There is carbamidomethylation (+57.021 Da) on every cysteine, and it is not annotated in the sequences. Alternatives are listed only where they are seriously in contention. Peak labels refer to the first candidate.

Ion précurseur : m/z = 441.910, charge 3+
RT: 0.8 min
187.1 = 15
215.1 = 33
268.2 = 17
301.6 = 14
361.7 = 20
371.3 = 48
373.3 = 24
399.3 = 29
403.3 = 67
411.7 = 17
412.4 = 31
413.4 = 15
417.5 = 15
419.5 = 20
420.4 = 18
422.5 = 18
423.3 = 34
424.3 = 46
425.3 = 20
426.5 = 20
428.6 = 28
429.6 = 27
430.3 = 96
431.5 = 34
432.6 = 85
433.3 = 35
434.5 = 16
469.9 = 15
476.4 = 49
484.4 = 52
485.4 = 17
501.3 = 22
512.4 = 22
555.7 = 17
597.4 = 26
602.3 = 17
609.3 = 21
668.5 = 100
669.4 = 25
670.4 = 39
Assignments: 187.1: y3(2+), 301.6: y6(2+), 361.7: b6(2+), 373.3: y3, 412.4: b7(2+), 430.3: y4, 431.5: y4+i, 476.4: b9(2+), 501.3: y5, 602.3: y6, 609.3: b5
Sequences that fit:
* HLNIMITAGPTR [very strong]
Modified residues: none | Calculated monoisotopic mass: 1322.7129 Da | Intensity explained: 27% | Bonds covered: 5 of 11 | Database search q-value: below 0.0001 | Precursor neutral mass: 1322.708 Da | Stretches of unproven order: H1-M5, P10-R12

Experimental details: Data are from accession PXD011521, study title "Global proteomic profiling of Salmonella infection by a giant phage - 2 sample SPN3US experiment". Protein digestion was performed with trypsin. Recorded on LTQ Orbitrap Velos. Fragment m/z values are accurate only to about 0.5.